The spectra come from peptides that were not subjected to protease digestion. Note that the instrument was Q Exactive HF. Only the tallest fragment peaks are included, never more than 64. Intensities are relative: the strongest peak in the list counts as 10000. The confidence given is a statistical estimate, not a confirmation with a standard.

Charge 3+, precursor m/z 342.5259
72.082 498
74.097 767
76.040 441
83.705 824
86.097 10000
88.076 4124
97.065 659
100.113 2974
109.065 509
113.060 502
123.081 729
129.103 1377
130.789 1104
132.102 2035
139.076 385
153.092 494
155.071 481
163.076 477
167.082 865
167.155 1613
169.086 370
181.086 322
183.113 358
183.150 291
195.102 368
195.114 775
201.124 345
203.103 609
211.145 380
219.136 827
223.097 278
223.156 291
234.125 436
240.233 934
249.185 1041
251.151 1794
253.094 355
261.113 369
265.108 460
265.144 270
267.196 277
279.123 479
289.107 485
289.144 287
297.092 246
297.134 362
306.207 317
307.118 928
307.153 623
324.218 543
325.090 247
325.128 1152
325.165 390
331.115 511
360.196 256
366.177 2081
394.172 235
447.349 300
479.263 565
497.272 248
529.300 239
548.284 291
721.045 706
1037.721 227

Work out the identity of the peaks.
ion	m/z
y1 +L	132.10
b2 +LH	251.15
b3 +D	366.18
b4 +L	479.26
y5-H2O	529.30
b5-H2O	548.28
a2	223.16
Imm-L/I	86.10

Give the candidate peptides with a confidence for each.
LHDLSKAEL, 0.98

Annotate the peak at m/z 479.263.
For m/z 479.263, the assignment is b4: the first 4 residues (LHDL), charge 1+.